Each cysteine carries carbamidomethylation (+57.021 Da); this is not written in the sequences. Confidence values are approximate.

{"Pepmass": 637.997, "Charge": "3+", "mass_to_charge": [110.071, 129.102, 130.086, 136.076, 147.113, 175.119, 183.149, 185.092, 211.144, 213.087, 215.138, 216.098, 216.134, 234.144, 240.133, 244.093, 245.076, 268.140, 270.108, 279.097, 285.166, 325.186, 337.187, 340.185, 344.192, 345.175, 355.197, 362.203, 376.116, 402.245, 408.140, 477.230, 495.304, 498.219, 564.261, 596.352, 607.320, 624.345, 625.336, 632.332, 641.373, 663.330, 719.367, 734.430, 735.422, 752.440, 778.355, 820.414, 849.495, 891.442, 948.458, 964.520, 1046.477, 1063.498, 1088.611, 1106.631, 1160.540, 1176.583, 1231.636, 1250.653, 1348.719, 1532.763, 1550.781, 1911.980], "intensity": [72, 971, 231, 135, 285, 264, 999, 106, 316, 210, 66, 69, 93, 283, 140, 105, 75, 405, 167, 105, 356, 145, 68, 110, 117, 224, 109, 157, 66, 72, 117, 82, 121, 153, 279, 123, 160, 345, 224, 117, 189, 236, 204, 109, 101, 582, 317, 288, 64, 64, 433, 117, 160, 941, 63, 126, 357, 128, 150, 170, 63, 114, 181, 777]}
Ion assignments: 183.149: internal-PL-28; 129.102: y1-18; 1063.498: y10; 1911.980: parent; 752.440: b6; 948.458: y9; 268.140: b2-17; 1160.540: y11; 285.166: b2; 624.345: b5; 778.355: y7; 211.144: internal-PL; 147.113: y1; 234.144: y2; 564.261: y5; 663.330: y6; 130.086: y1-17; 345.175: y3-17; 213.087: internal-PD; 1550.781: b14; 270.108: internal-PDG; 607.320: b5-17; 362.203: y3; 498.219: internal-PDGLD; 1231.636: b11-18; 596.352: a5; 495.304: b4; 344.192: y3-18; 964.520: b8; 1532.763: b14-18; 340.185: internal-PLE; 355.197: internal-EKP; 734.430: b6-18; 185.092: internal-PD-28; 244.093: internal-DQ; 216.134: y2-18; 477.230: y4; 216.098: internal-QS; 337.187: internal-EKP-18; 891.442: y8; 849.495: b7; 1348.719: b12
Likeliest peptide: QRPLEKPDGLDVSDQSK (prob. 0.99)
Modifications: none
Elemental formula: C80H134N24O30
Monoisotopic mass: 1910.9698 Da
Intensity explained: 79%
Cleavages seen: 14 of 16
Observed mass: 1910.969 Da

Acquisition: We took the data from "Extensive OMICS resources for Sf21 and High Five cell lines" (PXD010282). Species listed for the study: Spodoptera frugiperda and Trichoplusia ni. Conditions of this sample: strain: Sf21; material: cells; extract: tryptic peptides, high pH reversed-phase prefractionated; method: MaxQuant Andromeda peak list, HCD FTMS. Protease used: trypsin. The software merged each recognised isotope cluster into one peak at charge 1.